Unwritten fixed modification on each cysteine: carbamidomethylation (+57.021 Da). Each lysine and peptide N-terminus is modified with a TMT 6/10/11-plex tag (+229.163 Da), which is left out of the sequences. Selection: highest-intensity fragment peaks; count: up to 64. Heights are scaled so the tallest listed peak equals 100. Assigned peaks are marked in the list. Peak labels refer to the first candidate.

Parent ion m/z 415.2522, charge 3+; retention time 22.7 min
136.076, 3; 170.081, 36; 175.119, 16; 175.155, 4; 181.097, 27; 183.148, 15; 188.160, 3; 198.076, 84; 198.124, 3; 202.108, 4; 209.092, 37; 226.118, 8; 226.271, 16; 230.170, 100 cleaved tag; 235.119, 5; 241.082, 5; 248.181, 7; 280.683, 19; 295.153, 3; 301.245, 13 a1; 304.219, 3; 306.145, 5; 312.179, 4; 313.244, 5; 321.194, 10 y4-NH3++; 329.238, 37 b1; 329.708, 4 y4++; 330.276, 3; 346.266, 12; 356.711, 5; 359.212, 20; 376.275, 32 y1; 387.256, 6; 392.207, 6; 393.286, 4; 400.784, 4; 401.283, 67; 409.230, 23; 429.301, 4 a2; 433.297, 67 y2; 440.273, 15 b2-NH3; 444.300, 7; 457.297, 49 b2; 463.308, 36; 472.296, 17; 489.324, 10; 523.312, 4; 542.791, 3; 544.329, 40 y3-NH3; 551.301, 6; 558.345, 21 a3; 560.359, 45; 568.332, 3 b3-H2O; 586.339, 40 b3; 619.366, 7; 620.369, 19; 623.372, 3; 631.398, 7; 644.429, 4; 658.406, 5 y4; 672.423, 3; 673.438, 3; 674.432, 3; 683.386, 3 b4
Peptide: VQEPQGK
ID confidence: high
Monoisotopic mass: 1242.7338 Da
Error: +0.8 ppm
Share of listed intensity explained: 41%
Bonds covered: 6 of 6
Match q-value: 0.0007
Protein's organism: Homo sapiens
Neutral mass: 1242.735 Da

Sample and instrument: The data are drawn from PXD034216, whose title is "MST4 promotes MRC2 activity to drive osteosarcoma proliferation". The biological material was derived from Homo sapiens. Sample details: strain: SaOS-2; material: osteosarcoma cells; tmt mix: MST4 overexpression and empty vector control, three replicates each. The digest was prepared with trypsin. Recorded with HCD fragmentation (instrument: Orbitrap Fusion).